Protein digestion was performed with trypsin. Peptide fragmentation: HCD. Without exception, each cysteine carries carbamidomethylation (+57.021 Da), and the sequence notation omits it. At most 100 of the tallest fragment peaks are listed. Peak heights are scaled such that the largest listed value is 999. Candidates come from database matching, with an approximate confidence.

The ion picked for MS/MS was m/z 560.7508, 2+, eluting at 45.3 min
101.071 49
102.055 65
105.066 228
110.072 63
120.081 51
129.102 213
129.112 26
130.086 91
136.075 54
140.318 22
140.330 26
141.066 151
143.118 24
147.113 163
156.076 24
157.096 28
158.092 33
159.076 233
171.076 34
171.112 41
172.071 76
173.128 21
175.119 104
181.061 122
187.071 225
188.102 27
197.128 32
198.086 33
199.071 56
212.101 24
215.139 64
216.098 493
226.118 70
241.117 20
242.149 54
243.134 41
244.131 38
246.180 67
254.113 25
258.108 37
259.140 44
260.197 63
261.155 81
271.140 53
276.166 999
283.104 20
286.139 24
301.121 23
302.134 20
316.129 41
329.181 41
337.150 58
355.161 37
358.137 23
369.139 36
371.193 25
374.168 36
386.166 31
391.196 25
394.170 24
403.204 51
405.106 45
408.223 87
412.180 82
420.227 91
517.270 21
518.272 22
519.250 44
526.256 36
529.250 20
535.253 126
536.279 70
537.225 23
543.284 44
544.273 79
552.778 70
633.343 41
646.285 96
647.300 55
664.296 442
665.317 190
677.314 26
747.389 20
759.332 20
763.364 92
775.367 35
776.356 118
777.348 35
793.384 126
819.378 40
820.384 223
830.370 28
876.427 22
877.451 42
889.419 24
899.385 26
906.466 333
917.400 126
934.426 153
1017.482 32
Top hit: GENGVEDCLK [99%]
Error: +0.4 ppm; Precursor neutral mass: 1119.487 Da
Ions assigned:
102.055 → imm. E
129.102 → y1-H2O
130.086 → y1-NH3
147.113 → y1
159.076 → a2
187.071 → b2
260.197 → y2
271.140 → int. NGV
283.104 → b3-H2O
286.139 → int. GVE
358.137 → b4
403.204 → y3-NH3
405.106 → int. EDC
420.227 → y3
535.253 → y4
646.285 → y5-H2O
664.296 → y5
763.364 → y6
820.384 → y7
917.400 → y8-NH3
934.426 → y8